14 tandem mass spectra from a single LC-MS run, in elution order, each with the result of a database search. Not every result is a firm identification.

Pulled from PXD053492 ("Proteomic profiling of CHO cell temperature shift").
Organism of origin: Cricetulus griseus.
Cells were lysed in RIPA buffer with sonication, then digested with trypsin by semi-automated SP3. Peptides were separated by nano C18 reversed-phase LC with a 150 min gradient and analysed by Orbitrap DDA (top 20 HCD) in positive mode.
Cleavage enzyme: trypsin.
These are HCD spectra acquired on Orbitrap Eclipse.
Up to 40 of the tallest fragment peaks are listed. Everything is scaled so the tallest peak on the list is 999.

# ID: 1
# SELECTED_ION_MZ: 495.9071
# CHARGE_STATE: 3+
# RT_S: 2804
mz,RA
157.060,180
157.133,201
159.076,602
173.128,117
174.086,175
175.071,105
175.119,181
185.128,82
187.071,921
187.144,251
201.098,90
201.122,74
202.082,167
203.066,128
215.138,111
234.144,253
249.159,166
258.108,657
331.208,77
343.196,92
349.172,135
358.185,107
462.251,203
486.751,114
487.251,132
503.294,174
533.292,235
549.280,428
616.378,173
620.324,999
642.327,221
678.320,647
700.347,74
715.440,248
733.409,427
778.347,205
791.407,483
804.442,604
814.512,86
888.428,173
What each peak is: 175.119 -> y1, 503.294 -> y4, 616.378 -> y5, 715.440 -> y6, 814.512 -> y7, 642.327 -> y11++, 203.066 -> b2, 175.071 -> a2
Hits:
  SDC[Carbamidomethyl]GDHVVIINTR	0.90
Elemental formula: C60H100N20O22S
Matched intensity: 13%
Measured neutral mass: 1484.699 Da
Order taken from the database: S1-D2, C3-H6, I10-T12

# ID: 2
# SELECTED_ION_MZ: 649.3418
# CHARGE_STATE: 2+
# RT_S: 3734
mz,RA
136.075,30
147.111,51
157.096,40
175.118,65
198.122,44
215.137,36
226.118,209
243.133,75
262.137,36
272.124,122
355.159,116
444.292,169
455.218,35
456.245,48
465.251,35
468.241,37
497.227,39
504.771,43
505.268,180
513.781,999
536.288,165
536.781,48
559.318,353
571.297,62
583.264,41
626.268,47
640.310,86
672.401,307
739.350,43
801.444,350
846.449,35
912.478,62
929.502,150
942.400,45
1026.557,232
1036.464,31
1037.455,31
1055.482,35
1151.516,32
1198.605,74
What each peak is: 175.118 -> y1, 444.292 -> y4, 559.318 -> y5, 672.401 -> y6, 801.444 -> y7, 929.502 -> y8, 465.251 -> y8++, 1026.557 -> y9, 513.781 -> y9++, 571.297 -> y10++, 1198.605 -> y11, 157.096 -> b2, 272.124 -> b3, 912.478 -> y8-NH3, 456.245 -> y8-H2O++, 504.771 -> y9-H2O++, 505.268 -> y9-NH3++, 198.122 -> int PQ-CO, 215.137 -> int EL-CO, 226.118 -> int PQ, 243.133 -> int EL, 355.159 -> int PQE, 468.241 -> int PQEL
Hits:
  VGDPQELN[Deamidated]GIVR	0.99
Elemental formula: C55H92N16O20
Matched intensity: 82%
Measured neutral mass: 1296.669 Da
Order taken from the database: G9-V11

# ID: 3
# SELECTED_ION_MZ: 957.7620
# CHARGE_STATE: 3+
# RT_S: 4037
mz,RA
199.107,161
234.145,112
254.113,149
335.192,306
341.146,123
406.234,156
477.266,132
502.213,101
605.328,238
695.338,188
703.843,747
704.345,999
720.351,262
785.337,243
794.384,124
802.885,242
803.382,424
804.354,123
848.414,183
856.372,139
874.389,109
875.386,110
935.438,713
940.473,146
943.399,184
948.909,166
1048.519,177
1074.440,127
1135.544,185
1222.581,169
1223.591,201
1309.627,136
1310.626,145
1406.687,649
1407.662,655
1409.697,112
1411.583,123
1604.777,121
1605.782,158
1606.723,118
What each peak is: 234.145 -> y2, 335.192 -> y3, 406.234 -> y4, 477.266 -> y5, 605.328 -> y6, 720.351 -> y7, 848.414 -> y8, 935.438 -> y9, 1048.519 -> y10, 1135.544 -> y11, 1222.581 -> y12, 1309.627 -> y13, 1406.687 -> y14, 703.843 -> y14++, 1604.777 -> y16, 802.885 -> y16++, 874.389 -> b9, 695.338 -> y14-NH3++, 794.384 -> y16-NH3++, 785.337 -> b8-H2O, 856.372 -> b9-H2O, 943.399 -> b10-H2O, 1074.440 -> b11-H2O, 199.107 -> int PT, 704.345 -> y14++ isotope, 803.382 -> y16++ isotope, 875.386 -> b9 isotope, 1223.591 -> y12 isotope, 1310.626 -> y13 isotope, 1605.782 -> y16 isotope
Hits:
  EATTGEDVASMSSPTPSSSLSQDQAATSK as its M+1 isotope	0.99
Elemental formula: C114H188N32O52S
Matched intensity: 81%
Measured neutral mass: 2870.264 Da (M+1 peak)
Order taken from the database: E1-A9, S10-S13, P14-T15, S28-K29

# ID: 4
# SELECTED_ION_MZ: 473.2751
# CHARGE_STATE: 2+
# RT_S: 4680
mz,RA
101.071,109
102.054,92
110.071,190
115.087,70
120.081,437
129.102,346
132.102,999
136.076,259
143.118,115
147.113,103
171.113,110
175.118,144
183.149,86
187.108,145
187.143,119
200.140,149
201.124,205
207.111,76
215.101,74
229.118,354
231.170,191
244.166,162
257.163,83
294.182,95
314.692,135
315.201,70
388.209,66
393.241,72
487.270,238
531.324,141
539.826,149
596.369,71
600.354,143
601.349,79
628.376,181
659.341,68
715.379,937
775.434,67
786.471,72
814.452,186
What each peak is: 132.102 -> y1, 231.170 -> y2, 257.163 -> b2, 388.209 -> b3, 487.270 -> b4, 600.354 -> b5, 715.379 -> b6, 814.452 -> b7, 101.071 -> Q immonium
Hits:
  KQMVIDVL	0.99
Elemental formula: C42H76N10O12S
Matched intensity: 40%
Measured neutral mass: 944.536 Da
Order taken from the database: K1-Q2

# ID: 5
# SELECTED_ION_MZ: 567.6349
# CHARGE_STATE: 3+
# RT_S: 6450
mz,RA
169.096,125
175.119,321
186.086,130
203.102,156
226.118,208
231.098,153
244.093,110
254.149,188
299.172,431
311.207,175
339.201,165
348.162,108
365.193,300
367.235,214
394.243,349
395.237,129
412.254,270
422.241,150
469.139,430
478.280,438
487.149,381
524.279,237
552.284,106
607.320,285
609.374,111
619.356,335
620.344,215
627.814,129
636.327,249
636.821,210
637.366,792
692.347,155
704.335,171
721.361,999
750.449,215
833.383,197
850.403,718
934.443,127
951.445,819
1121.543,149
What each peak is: 175.119 -> y1, 365.193 -> y2, 478.280 -> y3, 607.320 -> y4, 721.361 -> y5, 850.403 -> y6, 951.445 -> y7, 1121.543 -> y9, 186.086 -> b2, 299.172 -> b3, 412.254 -> b4, 637.366 -> b7, 750.449 -> b8, 348.162 -> y2-NH3, 704.335 -> y5-NH3, 833.383 -> y6-NH3, 552.284 -> y9-H2O++, 636.327 -> y11-H2O++, 636.821 -> y11-NH3++, 394.243 -> b4-H2O, 619.356 -> b7-H2O, 620.344 -> b7-NH3, 609.374 -> a7, 169.096 -> int PA, 203.102 -> int TE-CO, 226.118 -> int PAG, 231.098 -> int TE, 244.093 -> int EN, 339.201 -> int IPAG
Hits:
  QGIIPAGLTENELW[Trp->Kynurenin]R	0.90
Elemental formula: C75H121N21O24
Matched intensity: 79%
Measured neutral mass: 1699.883 Da
Order taken from the database: Q1-G2, P5-A6

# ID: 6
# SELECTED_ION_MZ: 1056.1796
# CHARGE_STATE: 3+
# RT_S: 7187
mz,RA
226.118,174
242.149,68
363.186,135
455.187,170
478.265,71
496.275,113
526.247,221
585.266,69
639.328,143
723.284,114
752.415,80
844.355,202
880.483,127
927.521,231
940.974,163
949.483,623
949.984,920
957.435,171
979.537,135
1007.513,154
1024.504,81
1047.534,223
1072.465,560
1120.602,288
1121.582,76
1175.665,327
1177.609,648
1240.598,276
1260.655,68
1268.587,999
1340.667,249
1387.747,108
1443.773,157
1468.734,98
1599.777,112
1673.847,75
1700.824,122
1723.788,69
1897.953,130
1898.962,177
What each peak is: 363.186 -> y3, 526.247 -> y4, 639.328 -> y5, 752.415 -> y6, 880.483 -> y7, 979.537 -> y8, 1175.665 -> y10, 1443.773 -> y13, 1897.953 -> y17, 949.483 -> y17++, 1047.534 -> y19++, 844.355 -> b7, 957.435 -> b8, 1072.465 -> b9, 585.266 -> b10++, 1268.587 -> b11, 940.974 -> y17-NH3++, 455.187 -> b4-NH3, 1240.598 -> a11, 226.118 -> int PQ, 242.149 -> int QI, 949.984 -> y17++ isotope, 1898.962 -> y17 isotope
Hits:
  DRAEWADIDPVPQNDGPNPVVQIIYSEK as its M+1 isotope	0.40
  DRAEWADIDPVPQNDGPN[Deamidated]PVVQIIYSEK	0.35
  DRAEWADIDPVPQN[Deamidated]DGPNPVVQIIYSEK	0.10
Measured neutral mass: 3165.517 Da (M+1 peak)

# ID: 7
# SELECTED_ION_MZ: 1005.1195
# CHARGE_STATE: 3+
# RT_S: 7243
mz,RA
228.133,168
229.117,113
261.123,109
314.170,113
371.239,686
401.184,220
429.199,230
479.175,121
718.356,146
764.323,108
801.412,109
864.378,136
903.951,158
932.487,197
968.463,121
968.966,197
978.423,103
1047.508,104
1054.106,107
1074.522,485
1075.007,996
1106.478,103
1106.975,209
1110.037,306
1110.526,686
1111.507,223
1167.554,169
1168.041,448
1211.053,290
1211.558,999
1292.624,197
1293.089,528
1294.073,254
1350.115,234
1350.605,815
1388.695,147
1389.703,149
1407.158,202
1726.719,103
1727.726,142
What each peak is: -
Hits: unknown
Measured neutral mass: 3012.337 Da

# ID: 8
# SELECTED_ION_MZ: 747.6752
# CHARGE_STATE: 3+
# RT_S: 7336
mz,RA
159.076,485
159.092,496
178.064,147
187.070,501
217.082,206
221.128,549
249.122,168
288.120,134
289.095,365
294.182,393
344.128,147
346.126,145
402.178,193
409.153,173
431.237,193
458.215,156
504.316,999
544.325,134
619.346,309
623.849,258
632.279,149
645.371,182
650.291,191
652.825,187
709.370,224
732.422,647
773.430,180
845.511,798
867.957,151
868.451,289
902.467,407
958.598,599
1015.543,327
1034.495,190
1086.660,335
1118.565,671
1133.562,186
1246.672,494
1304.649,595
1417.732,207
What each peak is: 294.182 -> y2, 431.237 -> y3, 544.325 -> y4, 645.371 -> y5, 773.430 -> y6, 902.467 -> y7, 1015.543 -> y8, 1118.565 -> y9, 1304.649 -> y10, 652.825 -> y10++, 1417.732 -> y11, 709.370 -> y11++, 187.070 -> b2, 288.120 -> b3, 159.076 -> a2, 217.082 -> int TD, 346.126 -> int ETD, 159.092 -> W immonium
Hits:
  GETDEEYLWCIEQTLHFK	0.99
Elemental formula: C101H145N23O33S
Matched intensity: 43%
Measured neutral mass: 2240.004 Da
Order taken from the database: G1-E2, D4-Y7, F17-K18

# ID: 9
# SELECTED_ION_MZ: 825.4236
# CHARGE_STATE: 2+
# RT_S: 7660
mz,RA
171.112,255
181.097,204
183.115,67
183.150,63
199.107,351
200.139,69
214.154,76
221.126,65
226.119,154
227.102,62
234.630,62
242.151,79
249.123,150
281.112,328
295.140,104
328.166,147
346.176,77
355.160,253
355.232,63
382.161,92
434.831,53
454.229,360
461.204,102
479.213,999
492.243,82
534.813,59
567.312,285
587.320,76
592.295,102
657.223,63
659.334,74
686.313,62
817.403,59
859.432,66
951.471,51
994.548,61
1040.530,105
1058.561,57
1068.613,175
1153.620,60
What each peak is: 281.112 -> y2, 382.161 -> y3, 479.213 -> y4, 592.295 -> y5, 242.151 -> b2, 355.232 -> b3, 1058.561 -> b9, 461.204 -> y4-H2O, 587.320 -> b5-H2O, 1040.530 -> b9-H2O, 1153.620 -> b10-H2O, 214.154 -> a2, 328.166 -> int PTF-H2O, 346.176 -> int PTF, 355.160 -> int PQE, 454.229 -> int PQEV, 567.312 -> int PQEVI
Hits:
  QLISYPQEVIPTFD	0.90
Elemental formula: C77H116N16O24
Matched intensity: 57%
Measured neutral mass: 1648.833 Da
Order taken from the database: Q1-L2, S4-V9, F13-D14

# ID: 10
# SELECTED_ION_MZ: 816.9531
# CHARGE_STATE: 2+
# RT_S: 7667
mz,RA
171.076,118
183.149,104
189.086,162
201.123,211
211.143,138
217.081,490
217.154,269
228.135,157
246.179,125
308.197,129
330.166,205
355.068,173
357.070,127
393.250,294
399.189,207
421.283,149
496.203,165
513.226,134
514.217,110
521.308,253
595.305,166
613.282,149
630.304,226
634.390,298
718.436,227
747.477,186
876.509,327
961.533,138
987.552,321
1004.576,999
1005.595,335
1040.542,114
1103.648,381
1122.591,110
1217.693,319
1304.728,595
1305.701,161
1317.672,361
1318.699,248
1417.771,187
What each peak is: 217.154 -> y2, 211.143 -> b2, 308.197 -> b3, 421.283 -> b4, 718.436 -> b7, 1317.672 -> b14, 183.149 -> a2
Hits:
  LPPLPVTPGMEGAGVVV	0.80
Measured neutral mass: 1631.892 Da

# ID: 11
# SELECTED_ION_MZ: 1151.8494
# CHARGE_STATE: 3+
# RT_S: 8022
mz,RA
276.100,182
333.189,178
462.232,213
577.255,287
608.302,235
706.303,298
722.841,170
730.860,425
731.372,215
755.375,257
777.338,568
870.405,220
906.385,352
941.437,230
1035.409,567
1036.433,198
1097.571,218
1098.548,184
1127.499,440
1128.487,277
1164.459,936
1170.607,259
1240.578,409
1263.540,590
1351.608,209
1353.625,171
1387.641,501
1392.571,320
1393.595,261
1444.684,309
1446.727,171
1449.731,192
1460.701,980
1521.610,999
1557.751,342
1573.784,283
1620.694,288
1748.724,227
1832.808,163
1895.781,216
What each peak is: 333.189 -> y3, 462.232 -> y4, 577.255 -> y5, 706.303 -> y6, 777.338 -> y7, 906.385 -> y8, 1035.409 -> y9, 1164.459 -> y10, 1263.540 -> y11, 1392.571 -> y12, 1521.610 -> y13, 1620.694 -> y14, 1748.724 -> y15, 1895.781 -> y16, 608.302 -> b5, 755.375 -> b6, 870.405 -> b7, 941.437 -> b8, 1127.499 -> b10, 1240.578 -> b11, 1387.641 -> b12, 1444.684 -> b13, 722.841 -> b13++, 1557.751 -> b14, 276.100 -> int M[Oxidation]Q
Hits:
  LEHEVFDAGELFGIM[Oxidation]QVEEVEEEAEDEASR as its M+1 isotope	0.99
Elemental formula: C147H222N36O58S
Matched intensity: 69%
Measured neutral mass: 3452.526 Da (M+1 peak)
Order taken from the database: L1-V5, G9-E10, A28-R30

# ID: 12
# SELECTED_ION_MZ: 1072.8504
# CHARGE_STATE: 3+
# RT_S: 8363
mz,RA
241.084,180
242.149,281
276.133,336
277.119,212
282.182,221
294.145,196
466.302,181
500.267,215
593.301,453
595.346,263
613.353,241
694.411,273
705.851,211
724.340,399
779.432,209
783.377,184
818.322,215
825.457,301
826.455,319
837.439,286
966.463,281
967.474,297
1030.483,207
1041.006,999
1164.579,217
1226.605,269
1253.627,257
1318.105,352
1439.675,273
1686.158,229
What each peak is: 593.301 -> y5, 724.340 -> y6, 966.463 -> y8, 1226.605 -> y10, 1030.483 -> y17++, 500.267 -> b5, 613.353 -> b6, 595.346 -> b6-H2O, 967.474 -> y8 isotope
Hits:
  LSELGIIQADDNIMSQEMFIEIMGNQFK as its M+2 isotope	0.75
  LSELGIIQADDN[Deamidated]IMSQEMFIEIMGNQFK as its M+1 isotope	0.10
Measured neutral mass: 3215.529 Da (M+2 peak)

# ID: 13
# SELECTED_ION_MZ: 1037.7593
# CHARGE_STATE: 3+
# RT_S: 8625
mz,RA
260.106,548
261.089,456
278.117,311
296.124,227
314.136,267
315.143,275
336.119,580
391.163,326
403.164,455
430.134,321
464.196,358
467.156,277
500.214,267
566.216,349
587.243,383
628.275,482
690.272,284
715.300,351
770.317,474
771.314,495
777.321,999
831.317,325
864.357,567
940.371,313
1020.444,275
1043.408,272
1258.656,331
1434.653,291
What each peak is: 278.117 -> y2, 464.196 -> y3, 777.321 -> y6, 864.357 -> y7, 336.119 -> b3, 467.156 -> b4, 770.317 -> b7, 1043.408 -> b10, 260.106 -> y2-H2O, 261.089 -> b2-H2O, 296.124 -> int PSE-H2O, 314.136 -> int PSE, 403.164 -> int TWD, 500.214 -> int PSEW, 628.275 -> int PSEWQ
Hits:
  YDGMVGFSADETWDSAIDTWSPSEWQM	0.90
Elemental formula: C138H187N31O48S2
Matched intensity: 60%
Measured neutral mass: 3110.256 Da
Order taken from the database: Y1-G3, V5-F7, S8-D10, E11-W20, P22-E24, Q26-M27

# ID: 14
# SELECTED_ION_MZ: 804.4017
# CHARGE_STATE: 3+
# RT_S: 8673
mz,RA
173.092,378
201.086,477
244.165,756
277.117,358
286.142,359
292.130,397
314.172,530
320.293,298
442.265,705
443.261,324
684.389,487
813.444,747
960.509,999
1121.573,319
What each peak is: 244.165 -> y2, 442.265 -> y4, 684.389 -> y6, 813.444 -> y7, 960.509 -> y8, 201.086 -> b2, 314.172 -> b3, 173.092 -> a2, 277.117 -> int FE
Hits:
  AELLDVFSEGFELFEELPTPK as its M+1 isotope	0.90
Elemental formula: C113H168N22O36
Matched intensity: 76%
Measured neutral mass: 2410.183 Da (M+1 peak)
Order taken from the database: A1-E2, L4-L13, E16-L17, P18-T19, P20-K21